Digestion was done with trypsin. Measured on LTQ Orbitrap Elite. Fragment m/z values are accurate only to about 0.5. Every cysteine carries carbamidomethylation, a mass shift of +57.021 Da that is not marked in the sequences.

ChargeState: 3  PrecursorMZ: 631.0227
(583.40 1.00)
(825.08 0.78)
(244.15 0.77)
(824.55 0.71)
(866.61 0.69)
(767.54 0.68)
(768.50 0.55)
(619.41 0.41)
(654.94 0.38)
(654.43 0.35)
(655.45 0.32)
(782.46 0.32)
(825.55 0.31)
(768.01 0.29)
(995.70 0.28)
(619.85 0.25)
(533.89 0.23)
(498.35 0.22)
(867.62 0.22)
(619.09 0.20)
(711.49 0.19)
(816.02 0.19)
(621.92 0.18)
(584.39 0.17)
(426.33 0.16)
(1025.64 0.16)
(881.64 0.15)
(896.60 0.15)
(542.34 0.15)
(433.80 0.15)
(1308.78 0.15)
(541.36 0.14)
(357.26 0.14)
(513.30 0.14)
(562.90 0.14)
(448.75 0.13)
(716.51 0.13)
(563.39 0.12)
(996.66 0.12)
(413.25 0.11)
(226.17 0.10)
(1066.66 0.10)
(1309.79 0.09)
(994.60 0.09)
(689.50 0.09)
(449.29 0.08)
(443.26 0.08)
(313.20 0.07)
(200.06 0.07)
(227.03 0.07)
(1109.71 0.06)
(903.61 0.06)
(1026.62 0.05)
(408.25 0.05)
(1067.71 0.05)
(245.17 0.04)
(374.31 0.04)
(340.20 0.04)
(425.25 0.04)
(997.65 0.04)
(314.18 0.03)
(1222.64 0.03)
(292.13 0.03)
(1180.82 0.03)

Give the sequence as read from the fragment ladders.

The 3+ precursor ion, m/z 631.0227, has neutral mass 1890.046 Da.

From the C-terminus, the y series, with water plus one proton (19.018) as its origin:
y2 244.15: +225.13 = possibly K/Q + P (order not shown)
y3 357.26: +113.11 = L/I
y5 583.40: +226.14 = possibly E + P, or L/I + L/I (order not shown)
y6 711.49: +128.09 = K/Q
y7 825.55: +114.06 = N
y8 896.60: +71.05 = A
y9 1025.64: +129.04 = E
Step from the final y ion to the whole peptide (MH+): 865.41 = residues left unassigned

b-ion series, N-terminus onward, starting at 1.007 (a proton):
b2 200.06: +199.05 = possibly A + K/Q (order not shown)
b3 313.20: +113.14 = L/I
b4 426.33: +113.13 = L/I
b5 541.36: +115.03 = D
b6 654.43: +113.07 = L/I
b7 767.54: +113.11 = L/I
b8 866.61: +99.07 = V
b9 995.70: +129.09 = E
b10 1066.66: +70.96 = A
b11 1180.82: +114.16 = N
b12 1308.78: +127.96 = K/Q

Reading, N- to C-terminus: [199.05 Da]LLDLLVEAN(K/Q)[226.14 Da]L[225.13 Da] (unresolved stretches are given as masses). L stands for leucine or isoleucine, which have the same mass.

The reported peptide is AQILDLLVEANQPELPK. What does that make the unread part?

Gap 199.05 -> AQ (199.096)
Gap 226.14 -> PE (226.095)
Gap 225.13 -> PK (225.148)
The peptide's calculated mass is 1890.046 Da.

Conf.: 99%
Interpreted peaks:
244.15	y2
357.26	y3
583.40	y5
711.49	y6
825.55	y7
413.25	y7²⁺
896.60	y8
448.75	y8²⁺
1025.64	y9
513.30	y9²⁺
562.90	y10²⁺
619.41	y11²⁺
200.06	b2
313.20	b3
426.33	b4
541.36	b5
654.43	b6
767.54	b7
866.61	b8
433.80	b8²⁺
995.70	b9
498.35	b9²⁺
1066.66	b10
533.89	b10²⁺
1180.82	b11
1308.78	b12
654.94	b12²⁺
768.01	b14²⁺
824.55	b15²⁺
226.17	y2-H2O
340.20	y3-NH3
408.25	b4-H2O
584.39	y5 iso1
867.62	b8 iso1
996.66	b9 iso1
1026.62	y9 iso1
1067.71	b10 iso1
1309.79	b12 iso1